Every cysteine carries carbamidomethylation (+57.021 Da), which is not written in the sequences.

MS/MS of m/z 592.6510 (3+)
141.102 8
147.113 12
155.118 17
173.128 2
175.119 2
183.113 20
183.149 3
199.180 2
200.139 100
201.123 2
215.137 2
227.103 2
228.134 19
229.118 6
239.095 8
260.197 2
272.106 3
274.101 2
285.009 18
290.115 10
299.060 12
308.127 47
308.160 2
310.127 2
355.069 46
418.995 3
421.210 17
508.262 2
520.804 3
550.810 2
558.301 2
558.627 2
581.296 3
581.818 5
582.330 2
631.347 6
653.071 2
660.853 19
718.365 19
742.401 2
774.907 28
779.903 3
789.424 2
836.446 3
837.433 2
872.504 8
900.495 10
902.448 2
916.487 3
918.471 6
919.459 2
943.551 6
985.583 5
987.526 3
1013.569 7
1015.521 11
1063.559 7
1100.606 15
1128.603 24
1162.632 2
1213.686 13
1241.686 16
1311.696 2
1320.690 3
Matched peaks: -
Putative IDs: not identified

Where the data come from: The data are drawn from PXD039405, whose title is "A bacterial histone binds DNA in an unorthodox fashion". Conditions of this sample: organism: Bdellovibrio bacteriovorus; material: cells; extract: whole cell extract; method: Q Exactive, HCD, 120 min gradient. Cleavage enzyme: trypsin. Fragmentation type: HCD.